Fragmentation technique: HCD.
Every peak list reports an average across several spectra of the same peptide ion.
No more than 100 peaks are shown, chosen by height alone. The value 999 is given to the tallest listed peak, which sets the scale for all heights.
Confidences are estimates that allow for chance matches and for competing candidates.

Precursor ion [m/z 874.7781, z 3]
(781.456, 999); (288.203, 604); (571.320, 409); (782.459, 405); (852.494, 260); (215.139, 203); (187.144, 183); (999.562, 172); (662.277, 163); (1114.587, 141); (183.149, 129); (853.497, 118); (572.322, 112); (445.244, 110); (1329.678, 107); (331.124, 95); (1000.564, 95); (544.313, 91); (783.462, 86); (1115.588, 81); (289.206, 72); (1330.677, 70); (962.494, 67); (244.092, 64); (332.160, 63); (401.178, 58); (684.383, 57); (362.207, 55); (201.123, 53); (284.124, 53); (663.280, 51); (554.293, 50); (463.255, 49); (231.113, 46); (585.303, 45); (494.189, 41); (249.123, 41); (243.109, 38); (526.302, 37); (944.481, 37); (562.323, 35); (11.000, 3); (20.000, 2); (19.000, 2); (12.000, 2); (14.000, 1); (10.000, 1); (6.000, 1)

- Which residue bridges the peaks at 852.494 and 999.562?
  A residue mass of 147.068, that of phenylalanine (F), matches the observed gap of 147.068.

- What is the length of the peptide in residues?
  25 residues.

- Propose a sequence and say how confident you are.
  TLFTVSAGGQPAYSQDFAPLPADIR (99%)

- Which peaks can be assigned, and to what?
  a2	187.144
int(TV)	201.123
b2	215.139
int(FT-H2O)	231.113
int(GGQ)	243.109
int(QD)	244.092
int(FT)	249.123
int(PAD)	284.124
y2	288.203
y2 isotope	289.206
int(SQD)	331.124
int(PAY)	332.160
b3	362.207
b4-H2O	445.244
b4	463.255
int(YSQD)	494.189
b5-H2O	544.313
y5-NH3	554.293
b5	562.323
y5	571.320
y5 isotope	572.322
int(PAYSQD)	662.277
int(PAYSQD) isotope	663.280
y7	781.456
y7 isotope	782.459
y7 2nd isotope	783.462
y8	852.494
y8 isotope	853.497
b10-H2O	944.481
b10	962.494
y9	999.562
y9 isotope	1000.564
y10	1114.587
y10 isotope	1115.588
y12	1329.678
y12 isotope	1330.677